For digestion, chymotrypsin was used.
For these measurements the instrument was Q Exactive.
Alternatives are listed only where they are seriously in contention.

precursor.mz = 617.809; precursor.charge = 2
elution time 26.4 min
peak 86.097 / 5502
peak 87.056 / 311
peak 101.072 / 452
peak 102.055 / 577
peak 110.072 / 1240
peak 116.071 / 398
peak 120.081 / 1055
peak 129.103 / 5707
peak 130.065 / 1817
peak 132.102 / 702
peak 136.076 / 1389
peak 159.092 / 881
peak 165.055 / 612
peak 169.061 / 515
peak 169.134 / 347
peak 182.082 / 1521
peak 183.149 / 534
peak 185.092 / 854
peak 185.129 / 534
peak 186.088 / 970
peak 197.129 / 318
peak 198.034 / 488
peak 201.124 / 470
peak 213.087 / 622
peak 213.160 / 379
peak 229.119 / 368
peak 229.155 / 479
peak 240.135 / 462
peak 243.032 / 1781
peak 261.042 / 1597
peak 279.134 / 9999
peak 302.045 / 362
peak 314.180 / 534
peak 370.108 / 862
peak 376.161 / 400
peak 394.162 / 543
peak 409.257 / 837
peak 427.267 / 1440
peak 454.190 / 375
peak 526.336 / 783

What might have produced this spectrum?
GQKLVEWDPY [high, 99%]

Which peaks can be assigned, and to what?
{"immonium L/I": 86.097, "immonium Q": 101.072, "immonium E": 102.055, "immonium Y": 136.076, "immonium W": 159.092, "b2-NH3": 169.061, "y1": 182.082, "internal DP-CO": 185.092, "b2": 186.088, "internal VE-CO": 201.124, "internal DP": 213.087, "internal LV": 213.160, "internal VE": 229.119, "y2": 279.134, "b3": 314.180, "y3": 394.162, "b4-H2O": 409.257, "b4": 427.267, "b5": 526.336}

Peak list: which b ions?
b2, b3, b4 and b5.

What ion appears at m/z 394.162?
m/z 394.162 corresponds to y3, i.e. the last 3 residues (DPY), charge 1+.